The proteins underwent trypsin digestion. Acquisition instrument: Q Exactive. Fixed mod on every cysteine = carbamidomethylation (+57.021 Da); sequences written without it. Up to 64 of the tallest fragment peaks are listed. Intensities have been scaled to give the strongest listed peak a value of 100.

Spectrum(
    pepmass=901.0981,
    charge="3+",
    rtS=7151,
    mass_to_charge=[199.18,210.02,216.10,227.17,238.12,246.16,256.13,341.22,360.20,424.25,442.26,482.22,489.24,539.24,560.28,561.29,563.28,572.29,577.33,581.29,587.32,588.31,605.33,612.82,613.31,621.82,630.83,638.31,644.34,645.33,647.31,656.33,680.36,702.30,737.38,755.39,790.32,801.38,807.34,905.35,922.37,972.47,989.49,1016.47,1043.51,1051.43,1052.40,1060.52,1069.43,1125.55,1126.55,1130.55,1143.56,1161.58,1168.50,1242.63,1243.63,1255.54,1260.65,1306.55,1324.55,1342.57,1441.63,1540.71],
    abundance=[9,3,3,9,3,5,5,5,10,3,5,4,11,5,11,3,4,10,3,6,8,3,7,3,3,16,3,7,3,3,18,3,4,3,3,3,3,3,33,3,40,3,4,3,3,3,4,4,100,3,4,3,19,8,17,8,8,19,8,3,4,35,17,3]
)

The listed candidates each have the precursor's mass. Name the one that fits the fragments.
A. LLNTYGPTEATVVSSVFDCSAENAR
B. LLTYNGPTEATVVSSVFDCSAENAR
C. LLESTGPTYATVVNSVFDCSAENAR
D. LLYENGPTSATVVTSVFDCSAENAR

The answer is A. Matched b and y ions stand at 21 for A, 19 for B, 11 for C and 11 for D.

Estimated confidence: 99%
What each peak is: 199.18 -> a2 | 216.10 -> int(NT) | 227.17 -> b2 | 238.12 -> int(GPT-H2O) | 246.16 -> y2 | 256.13 -> int(GPT) | 341.22 -> b3 | 360.20 -> y3 | 424.25 -> b4-H2O | 442.26 -> b4 | 489.24 -> y4 | 560.28 -> y5 | 577.33 -> a5 | 587.32 -> b5-H2O | 605.33 -> b5 | 644.34 -> b6-H2O | 645.33 -> b6-NH3 | 647.31 -> y6 | 807.34 -> y7 | 905.35 -> y8-NH3 | 922.37 -> y8 | 972.47 -> b9-NH3 | 989.49 -> b9 | 1043.51 -> b10-NH3 | 1051.43 -> y9-H2O | 1052.40 -> y9-NH3 | 1060.52 -> b10 | 1069.43 -> y9 | 1143.56 -> b11-H2O | 1161.58 -> b11 | 1168.50 -> y10 | 1242.63 -> b12-H2O | 1243.63 -> b12-NH3 | 1255.54 -> y11 | 1260.65 -> b12 | 1324.55 -> y12-H2O | 1342.57 -> y12 | 1441.63 -> y13 | 1540.71 -> y14